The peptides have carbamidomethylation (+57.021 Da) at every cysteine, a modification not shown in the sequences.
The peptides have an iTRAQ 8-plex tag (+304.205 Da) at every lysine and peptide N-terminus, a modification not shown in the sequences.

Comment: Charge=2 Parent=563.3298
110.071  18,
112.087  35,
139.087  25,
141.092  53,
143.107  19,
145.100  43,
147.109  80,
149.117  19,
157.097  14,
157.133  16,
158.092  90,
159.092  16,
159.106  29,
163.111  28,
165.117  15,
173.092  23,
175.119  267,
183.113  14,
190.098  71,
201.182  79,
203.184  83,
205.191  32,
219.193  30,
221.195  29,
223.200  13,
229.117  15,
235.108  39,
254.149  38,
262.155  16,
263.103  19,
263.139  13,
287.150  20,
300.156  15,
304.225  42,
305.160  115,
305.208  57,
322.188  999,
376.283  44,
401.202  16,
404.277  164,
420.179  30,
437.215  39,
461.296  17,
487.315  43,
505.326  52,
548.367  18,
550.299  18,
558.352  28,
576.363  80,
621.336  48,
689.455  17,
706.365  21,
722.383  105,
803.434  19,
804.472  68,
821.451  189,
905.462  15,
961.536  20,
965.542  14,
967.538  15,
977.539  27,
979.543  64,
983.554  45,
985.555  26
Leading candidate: VTAIDFR (confident)
Mods: only the fixed ones | Precursor mass error: -4.1 ppm | Bonds covered: 6 of 6 | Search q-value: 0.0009 | Measured neutral mass: 1124.645 Da | Order not shown by the fragments: none
Ions assigned: R-NH3 immonium 112.087 | y1-NH3 158.092 | TA internal 173.092 | y1 175.119 | ID internal 229.117 | DF-CO internal 235.108 | DF internal 263.103 | AID internal 300.156 | y2-NH3 305.160 | y2 322.188 | a1 376.283 | TAID internal 401.202 | b1 404.277 | y3 437.215 | b2-H2O 487.315 | b2 505.326 | a3 548.367 | y4 550.299 | b3-H2O 558.352 | b3 576.363 | y5 621.336 | b4 689.455 | y6 722.383 | b5 804.472

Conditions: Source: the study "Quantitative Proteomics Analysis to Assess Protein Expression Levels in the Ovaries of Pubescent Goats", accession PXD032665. The sample analysed here came from Capra hircus. Sample details: strain: Anhui white goat; material: ovary; itraq mix: prepubertal and pubertal ovaries. The peptides result from digestion with trypsin. Measurements were performed with Q Exactive HF as the instrument.